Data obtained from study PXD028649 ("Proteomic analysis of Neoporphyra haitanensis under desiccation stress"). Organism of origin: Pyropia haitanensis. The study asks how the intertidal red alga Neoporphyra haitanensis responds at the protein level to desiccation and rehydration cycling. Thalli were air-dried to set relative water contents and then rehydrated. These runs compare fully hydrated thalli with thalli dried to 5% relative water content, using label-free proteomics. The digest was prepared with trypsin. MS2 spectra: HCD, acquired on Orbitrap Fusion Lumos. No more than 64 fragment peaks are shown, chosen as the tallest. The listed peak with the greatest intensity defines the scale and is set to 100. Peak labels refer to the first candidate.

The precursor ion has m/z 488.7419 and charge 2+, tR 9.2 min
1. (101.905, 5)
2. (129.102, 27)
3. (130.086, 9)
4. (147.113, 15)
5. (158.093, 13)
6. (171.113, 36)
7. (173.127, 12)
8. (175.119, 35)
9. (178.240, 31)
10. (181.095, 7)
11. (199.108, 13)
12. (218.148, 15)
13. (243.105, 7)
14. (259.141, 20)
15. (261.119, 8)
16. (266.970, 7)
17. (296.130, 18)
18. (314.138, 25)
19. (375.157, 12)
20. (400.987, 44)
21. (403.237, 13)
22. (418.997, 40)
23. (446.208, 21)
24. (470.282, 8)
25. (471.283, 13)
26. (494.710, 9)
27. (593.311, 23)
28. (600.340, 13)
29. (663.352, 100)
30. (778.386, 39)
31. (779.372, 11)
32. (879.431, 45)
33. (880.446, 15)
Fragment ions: y1 +K = 147.113, y2 +A = 218.148, y4 +NA = 403.237, y6 +PY = 663.352, y7 +D = 778.386, y8 +T = 879.431, b2 +PT = 199.108, b3 +D = 314.138, y1-NH3 = 130.086, b2-H2O = 181.095, b3-H2O = 296.130, a2 = 171.113, PYNA internal = 446.208
Best match: PTDPYNAAK [confident]
PTMs: none | Chemical formula: C43H65N11O15 | Precursor mass error: +3.2 ppm | Bonds covered: 6 of 8 | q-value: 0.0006 | Source protein: Ycf39 (ycf39, M9PRZ6) | Measured neutral mass: 975.469 Da | Residues whose order the peaks leave open: P4-Y5, N6-A7